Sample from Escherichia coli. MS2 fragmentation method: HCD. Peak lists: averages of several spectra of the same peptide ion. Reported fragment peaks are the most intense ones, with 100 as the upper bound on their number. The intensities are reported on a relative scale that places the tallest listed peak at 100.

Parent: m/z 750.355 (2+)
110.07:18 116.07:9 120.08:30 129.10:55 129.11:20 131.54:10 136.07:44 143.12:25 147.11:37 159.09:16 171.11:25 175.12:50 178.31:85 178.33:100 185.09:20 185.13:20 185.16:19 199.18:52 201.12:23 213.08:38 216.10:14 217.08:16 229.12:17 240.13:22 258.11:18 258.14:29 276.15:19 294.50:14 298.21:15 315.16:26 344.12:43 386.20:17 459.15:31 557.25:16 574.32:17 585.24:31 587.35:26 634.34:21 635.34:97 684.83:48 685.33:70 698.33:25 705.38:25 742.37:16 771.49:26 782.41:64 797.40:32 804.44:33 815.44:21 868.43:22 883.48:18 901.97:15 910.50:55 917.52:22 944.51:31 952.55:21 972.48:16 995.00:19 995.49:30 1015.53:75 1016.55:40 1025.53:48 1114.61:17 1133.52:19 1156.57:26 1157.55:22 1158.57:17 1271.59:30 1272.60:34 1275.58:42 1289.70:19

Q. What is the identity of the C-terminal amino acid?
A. Arginine, symbol R.

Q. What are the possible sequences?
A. MPDMDKFPYTVR [near certain, 99%]

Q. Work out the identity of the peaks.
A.
Imm-F: 120.08
Imm-R: 129.11
Imm-Y: 136.07
y1+: 175.12
b3+: 344.12
internal-PDMD: 459.15
y5+: 635.34
y11++: 684.83
y11++ 13C: 685.33
y6+: 782.41
y7+: 910.50
y8+: 1025.53
y9+: 1156.57
y10+: 1271.59
y10+ 13C: 1272.60

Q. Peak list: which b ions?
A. b3.